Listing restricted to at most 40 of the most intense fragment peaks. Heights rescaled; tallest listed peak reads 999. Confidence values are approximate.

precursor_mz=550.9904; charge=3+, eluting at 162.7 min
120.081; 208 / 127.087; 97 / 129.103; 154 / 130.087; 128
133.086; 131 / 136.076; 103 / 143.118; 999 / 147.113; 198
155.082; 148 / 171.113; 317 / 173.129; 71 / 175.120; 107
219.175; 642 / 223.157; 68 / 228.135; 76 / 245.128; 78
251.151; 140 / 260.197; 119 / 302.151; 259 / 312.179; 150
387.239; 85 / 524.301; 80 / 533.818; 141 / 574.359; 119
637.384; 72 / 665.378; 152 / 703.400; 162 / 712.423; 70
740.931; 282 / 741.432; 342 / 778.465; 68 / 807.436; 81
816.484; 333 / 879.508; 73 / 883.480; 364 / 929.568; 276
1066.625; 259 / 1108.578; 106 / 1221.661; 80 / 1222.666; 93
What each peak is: immonium F (120.081), internal GP-CO (127.087), y1-H2O+ (129.103), y1-NH3+ (130.087), a2+ (143.118), y1+ (147.113), internal GP (155.082), b2+ (171.113), internal LH-CO (223.157), b3+ (228.135), internal PF (245.128), internal LH (251.151), y2+ (260.197), internal GPF (302.151), y9++ (533.818), y5+ (574.359), y6+ (703.400), y12++ (712.423), y13++ (740.931), y13++ 13C (741.432), y7+ (816.484), y8+ (929.568), y9+ (1066.625)
Possible peptides:
#1 AVGPFLHILESNLLK (0.99)
Elemental formula: C78H127N19O20
Monoisotopic mass: 1649.9505 Da
Share of listed intensity explained: 67%
Cleavages seen: 9 of 14
From protein: Lysophosphatidic acid phosphatase type 6 (ACP6, Q9NPH0)

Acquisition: The sample analysed here came from Homo sapiens. Experimental condition: run type: fraction series; strain: HEK293; material: cells; dose: 250 µg peptide; fraction: 06. Ion dissociation was performed by HCD.